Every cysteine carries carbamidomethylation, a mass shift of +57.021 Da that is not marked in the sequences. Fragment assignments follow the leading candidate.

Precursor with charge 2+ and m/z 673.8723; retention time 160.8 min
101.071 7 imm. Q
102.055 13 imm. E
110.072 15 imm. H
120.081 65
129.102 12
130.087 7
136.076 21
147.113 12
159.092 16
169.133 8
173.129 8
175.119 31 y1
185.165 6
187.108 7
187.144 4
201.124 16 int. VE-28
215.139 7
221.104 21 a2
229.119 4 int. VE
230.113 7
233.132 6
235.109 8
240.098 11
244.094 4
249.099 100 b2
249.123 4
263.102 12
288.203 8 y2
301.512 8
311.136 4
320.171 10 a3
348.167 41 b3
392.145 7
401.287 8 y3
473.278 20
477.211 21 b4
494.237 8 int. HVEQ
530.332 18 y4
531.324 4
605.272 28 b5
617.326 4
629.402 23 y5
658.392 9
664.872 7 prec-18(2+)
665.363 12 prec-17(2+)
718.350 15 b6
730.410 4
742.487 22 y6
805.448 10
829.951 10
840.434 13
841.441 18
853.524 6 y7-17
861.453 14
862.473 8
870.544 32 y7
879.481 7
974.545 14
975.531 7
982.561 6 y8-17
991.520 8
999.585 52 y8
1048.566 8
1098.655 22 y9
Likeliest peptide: (pyro)-QHVEQLVELIR
Confidence: 0.99
Modifications: cyclisation to pyroglutamate on the N-terminus; Elemental formula: C60H99N17O18; Precursor error: -4.0 ppm; Matched intensity: 58%; Bonds covered: 9 of 10; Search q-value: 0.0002; Protein match: Protein PML (PMLL, A0A8V0ZIY7); Location: 249-259; Taxon: Gallus gallus

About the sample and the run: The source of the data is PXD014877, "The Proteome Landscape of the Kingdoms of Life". The sample: organism: Gallus gallus; fraction: high-pH fraction 7. The digestion used trypsin. Instrument: Q Exactive, HCD.